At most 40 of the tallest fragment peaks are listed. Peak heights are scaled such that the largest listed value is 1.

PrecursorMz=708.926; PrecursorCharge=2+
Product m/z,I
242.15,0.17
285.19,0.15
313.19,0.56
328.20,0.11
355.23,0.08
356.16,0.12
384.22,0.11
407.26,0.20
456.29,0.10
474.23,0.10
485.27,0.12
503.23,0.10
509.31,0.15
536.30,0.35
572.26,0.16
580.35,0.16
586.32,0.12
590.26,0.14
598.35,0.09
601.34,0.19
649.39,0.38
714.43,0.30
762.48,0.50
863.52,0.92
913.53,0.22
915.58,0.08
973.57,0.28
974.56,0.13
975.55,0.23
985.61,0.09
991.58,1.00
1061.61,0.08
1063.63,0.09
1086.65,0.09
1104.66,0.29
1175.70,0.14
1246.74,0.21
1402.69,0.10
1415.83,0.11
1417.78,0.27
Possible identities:
1. AVAAIQTLLEFLK | 99%
Mods: none
Elemental formula: C67H113N15O18
Calculated mass: 1415.8388 Da
Share of listed intensity explained: 63%
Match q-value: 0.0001
Protein's organism: Mus musculus
Measured neutral mass: 1415.837 Da
Order not fixed by the main ion series: A1-V2, F11-K13
Interpreted peaks:
407.26: y(3)
536.30: y(4)
649.39: y(5)
762.48: y(6)
863.52: y(7)
991.58: y(8)
1104.66: y(9)
1175.70: y(10)
1246.74: y(11)
242.15: b(3)
313.19: b(4)
973.57: y(8)-H2O
974.56: y(8)-NH3
1086.65: y(9)-H2O
285.19: a(4)
355.23: int. VAAI
384.22: int. AAIQ

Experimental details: The sample was taken from Mus musculus. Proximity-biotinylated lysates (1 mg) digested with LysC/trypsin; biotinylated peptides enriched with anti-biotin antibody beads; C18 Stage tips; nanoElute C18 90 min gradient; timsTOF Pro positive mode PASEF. The sample: treatment: proximity-dependent biotinylation of Lima1 interactors; extract: anti-biotin antibody enrichment of biotinylated peptides. Digestion protease: trypsin. The mass spectrometer was timsTOF Pro. Peaks come from MaxQuant's processed lists, in which most multiply charged fragments are given as 1+.